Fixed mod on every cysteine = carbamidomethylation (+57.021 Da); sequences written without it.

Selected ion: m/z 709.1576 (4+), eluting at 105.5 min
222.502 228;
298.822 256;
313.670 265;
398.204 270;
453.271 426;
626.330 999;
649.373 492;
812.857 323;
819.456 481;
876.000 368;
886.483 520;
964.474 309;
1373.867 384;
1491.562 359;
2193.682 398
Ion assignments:
- y5+, 626.330
- y5++, 313.670
- y7+, 886.483
- y15++, 876.000
- b12++, 649.373
- int PIEL, 453.271
Candidates, best first:
  K(+8)AQLVVIAHDVDPIELVVFLPALCR(+10) (confidence 0.60)
Observed mass: 2832.601 Da

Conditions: Source organism: Homo sapiens. The sample: strain: HEK293; material: cells; extract: streptavidin pulldown; silac mix: light naive cells vs heavy SBP-tagged eIF4A1-expressing cells. Enzyme: trypsin. Spectra from Q Exactive.